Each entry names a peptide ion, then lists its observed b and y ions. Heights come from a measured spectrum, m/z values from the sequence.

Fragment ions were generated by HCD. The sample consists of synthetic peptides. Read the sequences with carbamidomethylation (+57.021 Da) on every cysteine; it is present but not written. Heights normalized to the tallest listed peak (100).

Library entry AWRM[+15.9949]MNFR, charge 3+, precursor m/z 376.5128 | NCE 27
  peak 175.119 22 "y1"
  peak 207.616 4 "b3++"
  peak 258.124 7 "b2"
  peak 281.134 7 "b4++"
  peak 322.187 33 "y2"
  peak 414.225 7 "b3"
  peak 435.707 76 "y6++"
  peak 528.747 100 "y7++"
  peak 561.260 5 "b4"
  peak 567.271 11 "y4"
  peak 692.301 4 "b5"
  peak 714.306 4 "y5"

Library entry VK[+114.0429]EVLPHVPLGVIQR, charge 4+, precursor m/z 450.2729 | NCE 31
  peak 175.119 15 "y1"
  peak 208.634 15 "y3++"
  peak 258.169 2 "y4++"
  peak 303.178 54 "y2"
  peak 339.534 1 "b8+++"
  peak 342.214 5 "b2"
  peak 391.748 1 "y7++"
  peak 416.262 100 "y3"
  peak 459.264 56 "b7++"
  peak 471.256 5 "b3"
  peak 508.798 50 "b8++"
  peak 515.330 8 "y4"
  peak 557.324 13 "b9++"
  peak 558.338 4 "y10++"
  peak 570.325 5 "b4"
  peak 572.352 28 "y5"
  peak 613.866 6 "b10++"
  peak 642.377 28 "b11++"
  peak 683.409 11 "b5"
  peak 691.911 5 "b12++"
  peak 780.461 4 "b6"
  peak 782.488 5 "y7"
  peak 881.557 1 "y8"
  peak 917.520 6 "b7"
  peak 1016.589 16 "b8"
  peak 1018.616 3 "y9"

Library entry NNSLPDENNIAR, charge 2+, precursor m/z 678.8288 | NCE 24
  peak 175.119 1 "y1"
  peak 229.093 18 "b2"
  peak 246.156 2 "y2"
  peak 316.125 13 "b3"
  peak 429.209 5 "b4"
  peak 464.728 9 "y8++"
  peak 521.270 3 "y9++"
  peak 587.326 2 "y5"
  peak 716.369 3 "y6"
  peak 831.396 2 "y7"
  peak 928.448 100 "y8"
  peak 1041.532 8 "y9"
  peak 1128.564 9 "y10"

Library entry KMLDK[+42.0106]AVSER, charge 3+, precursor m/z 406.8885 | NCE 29
  peak 175.119 26 "y1"
  peak 196.100 1 "y3++"
  peak 245.635 3 "y4++"
  peak 260.143 4 "b2"
  peak 304.162 7 "y2"
  peak 329.683 8 "b5++"
  peak 373.227 8 "b3"
  peak 391.194 100 "y3"
  peak 488.254 12 "b4"
  peak 490.262 73 "y4"
  peak 561.299 33 "y5"
  peak 658.359 26 "b5"
  peak 729.396 19 "b6"

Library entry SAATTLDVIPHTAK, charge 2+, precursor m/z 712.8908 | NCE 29
  peak 147.113 7 "y1"
  peak 159.076 30 "b2"
  peak 218.150 6 "y2"
  peak 230.114 19 "b3"
  peak 319.198 10 "y3"
  peak 331.161 17 "b4"
  peak 432.209 4 "b5"
  peak 456.257 6 "y4"
  peak 547.814 2 "y10++"
  peak 553.309 100 "y5"
  peak 598.338 10 "y11++"
  peak 633.856 6 "y12++"
  peak 660.320 9 "b7"
  peak 666.393 26 "y6"
  peak 759.388 9 "b8"
  peak 765.462 22 "y7"
  peak 880.489 66 "y8"
  peak 993.573 45 "y9"
  peak 1094.620 39 "y10"
  peak 1195.668 15 "y11"
  peak 1266.705 2 "y12"

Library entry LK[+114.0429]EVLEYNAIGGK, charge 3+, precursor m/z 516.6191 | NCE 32
  peak 147.113 13 "y1"
  peak 204.134 15 "y2"
  peak 261.156 100 "y3"
  peak 356.229 13 "b2"
  peak 374.240 49 "y4"
  peak 445.277 52 "y5"
  peak 485.272 23 "b3"
  peak 559.320 75 "y6"
  peak 584.340 75 "b4"
  peak 697.424 49 "b5"
  peak 722.383 72 "y7"
  peak 826.467 51 "b6"
  peak 851.426 38 "y8"
  peak 989.530 10 "b7"

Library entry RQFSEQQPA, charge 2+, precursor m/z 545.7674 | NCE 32
  peak 187.108 100 "y2"
  peak 285.167 3 "b2"
  peak 315.166 1 "y3"
  peak 324.659 3 "b5++"
  peak 388.688 3 "b6++"
  peak 432.235 9 "b3"
  peak 452.717 3 "b7++"
  peak 519.267 10 "b4"
  peak 648.310 29 "b5"
  peak 776.369 32 "b6"
  peak 904.427 89 "b7"

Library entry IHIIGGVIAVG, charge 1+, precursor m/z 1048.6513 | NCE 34
  peak 251.150 92 "b2"
  peak 364.234 100 "b3"
  peak 477.318 12 "b4"
  peak 534.340 6 "b5"
  peak 591.361 20 "b6"
  peak 690.430 36 "b7"
  peak 803.514 13 "b8"
  peak 874.551 11 "b9"
  peak 973.619 4 "b10"

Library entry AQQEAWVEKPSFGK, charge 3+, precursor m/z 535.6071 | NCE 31
  peak 147.113 18 "y1"
  peak 200.103 50 "b2"
  peak 204.134 11 "y2"
  peak 328.162 5 "b3"
  peak 332.195 3 "y6++"
  peak 351.203 8 "y3"
  peak 438.235 4 "y4"
  peak 446.250 14 "y8++"
  peak 457.204 3 "b4"
  peak 528.241 3 "b5"
  peak 535.287 100 "y5"
  peak 539.290 24 "y9++"
  peak 574.809 24 "y10++"
  peak 639.330 31 "y11++"
  peak 663.382 20 "y6"
  peak 701.344 2 "b12++"
  peak 703.359 26 "y12++"
  peak 767.388 2 "y13++"
  peak 792.425 36 "y7"
  peak 891.493 35 "y8"
  peak 1077.573 15 "y9"
  peak 1148.610 12 "y10"
  peak 1277.652 3 "y11"

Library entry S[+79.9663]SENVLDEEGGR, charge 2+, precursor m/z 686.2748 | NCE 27
  peak 175.119 3 "y1"
  peak 232.140 2 "y2"
  peak 255.038 3 "b2"
  peak 289.162 9 "y3"
  peak 384.080 6 "b3"
  peak 418.204 8 "y4"
  peak 494.738 2 "y9++"
  peak 498.123 5 "b4"
  peak 547.247 17 "y5"
  peak 559.260 1 "y10++"
  peak 597.192 20 "b5"
  peak 662.274 50 "y6"
  peak 775.358 100 "y7"
  peak 874.427 21 "y8"
  peak 988.469 59 "y9"
  peak 1117.512 3 "y10"
  peak 1204.544 2 "y11"

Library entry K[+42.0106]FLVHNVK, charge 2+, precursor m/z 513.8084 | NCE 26
  peak 147.113 94 "y1"
  peak 246.181 8 "y2"
  peak 318.181 67 "b2"
  peak 360.224 32 "y3"
  peak 391.221 23 "b6++"
  peak 431.265 45 "b3"
  peak 497.283 61 "y4"
  peak 596.352 54 "y5"
  peak 667.393 9 "b5"
  peak 709.436 100 "y6"
  peak 781.436 27 "b6"
  peak 856.504 42 "y7"
  peak 880.504 43 "b7"

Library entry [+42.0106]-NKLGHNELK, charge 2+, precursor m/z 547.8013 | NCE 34
  peak 147.113 68 "y1"
  peak 260.197 30 "y2"
  peak 285.156 8 "b2"
  peak 353.685 8 "b6++"
  peak 398.240 18 "b3"
  peak 418.206 10 "b7++"
  peak 469.775 33 "y8++"
  peak 503.282 24 "y4"
  peak 640.341 16 "y5"
  peak 697.363 100 "y6"
  peak 810.447 55 "y7"
  peak 835.406 15 "b7"
  peak 948.490 10 "b8"